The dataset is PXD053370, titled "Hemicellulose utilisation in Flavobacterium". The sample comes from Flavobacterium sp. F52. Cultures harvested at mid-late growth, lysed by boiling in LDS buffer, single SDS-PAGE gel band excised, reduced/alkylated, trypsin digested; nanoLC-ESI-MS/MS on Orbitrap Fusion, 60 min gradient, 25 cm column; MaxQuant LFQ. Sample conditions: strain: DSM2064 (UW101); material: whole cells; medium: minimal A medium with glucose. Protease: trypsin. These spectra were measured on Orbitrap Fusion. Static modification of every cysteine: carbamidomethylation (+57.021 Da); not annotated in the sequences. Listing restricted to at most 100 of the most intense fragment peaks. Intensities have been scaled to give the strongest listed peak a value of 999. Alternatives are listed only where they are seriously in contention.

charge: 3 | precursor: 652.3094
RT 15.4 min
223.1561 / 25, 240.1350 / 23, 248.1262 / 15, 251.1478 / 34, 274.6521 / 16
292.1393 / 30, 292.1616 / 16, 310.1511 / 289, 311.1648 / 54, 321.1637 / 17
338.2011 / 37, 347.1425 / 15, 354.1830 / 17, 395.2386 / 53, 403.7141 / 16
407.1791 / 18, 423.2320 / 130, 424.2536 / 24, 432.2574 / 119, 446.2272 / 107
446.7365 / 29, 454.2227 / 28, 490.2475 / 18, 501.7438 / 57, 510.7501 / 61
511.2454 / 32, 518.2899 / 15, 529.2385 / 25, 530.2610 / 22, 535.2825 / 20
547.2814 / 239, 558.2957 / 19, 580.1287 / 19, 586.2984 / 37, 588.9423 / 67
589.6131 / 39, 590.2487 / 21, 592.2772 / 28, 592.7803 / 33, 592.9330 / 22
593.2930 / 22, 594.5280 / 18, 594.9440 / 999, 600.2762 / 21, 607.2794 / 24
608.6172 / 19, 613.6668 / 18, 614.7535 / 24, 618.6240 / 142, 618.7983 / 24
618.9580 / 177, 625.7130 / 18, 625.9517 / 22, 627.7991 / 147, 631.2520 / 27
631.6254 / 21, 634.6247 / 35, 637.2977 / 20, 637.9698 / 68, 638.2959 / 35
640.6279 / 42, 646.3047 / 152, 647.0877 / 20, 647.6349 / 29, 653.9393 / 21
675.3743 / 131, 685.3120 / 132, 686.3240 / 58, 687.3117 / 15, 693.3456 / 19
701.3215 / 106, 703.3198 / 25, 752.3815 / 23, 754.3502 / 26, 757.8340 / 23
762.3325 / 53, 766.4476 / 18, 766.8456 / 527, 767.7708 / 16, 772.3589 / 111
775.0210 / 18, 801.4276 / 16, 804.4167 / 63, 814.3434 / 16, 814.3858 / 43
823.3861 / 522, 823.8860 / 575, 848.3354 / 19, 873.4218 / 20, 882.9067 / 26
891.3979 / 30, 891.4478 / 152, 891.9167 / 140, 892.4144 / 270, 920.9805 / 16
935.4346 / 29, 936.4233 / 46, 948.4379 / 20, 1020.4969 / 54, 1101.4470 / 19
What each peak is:
- y3 +KER, 432.2574
- y4 +D, 547.2814
- y5 +K, 675.3743
- y6 +E, 804.4167
- y7 +S, 891.4478
- y7++, 446.2272
- y8 +E, 1020.4969
- y8++, 510.7501
- y9++ +Y, 592.2772
- y10++ +A, 627.7991
- y11++ +D, 685.3120
- y12++ +Y, 766.8456
- y13++ +L, 823.3861
- y14++ +H, 891.9167
- y14+++, 594.9440
- y15+++ +A, 618.6240
- b3 +TAH, 310.1511
- b4 +L, 423.2320
- b5 +Y, 586.2984
- b6 +D, 701.3215
- b7 +A, 772.3589
- b13++, 762.3325
- y4-NH3, 530.2610
- y8-H2O++, 501.7438
- y10-H2O++, 618.7983
- y12-H2O++, 757.8340
- y13-H2O++, 814.3858
- y14-H2O++, 882.9067
- b3-H2O, 292.1393
- b7-H2O, 754.3502
- a4, 395.2386
- precursor-H2O+++, 646.3047
- int(HL-CO), 223.1561
- int(HL), 251.1478
- int(HLYD), 529.2385
- y9++ 13C, 592.7803
- y15+++ 13C, 618.9580
- y13++ 13C, 823.8860
- y14++ 13C, 892.4144
Candidates, best first: {"TAHLYDAYESEKDKER": "99%"}
Mods: none; Formula: C84H127N23O31; Theoretical neutral mass: 1953.9068 Da; Error: -0.2 ppm; Measured neutral mass: 1953.906 Da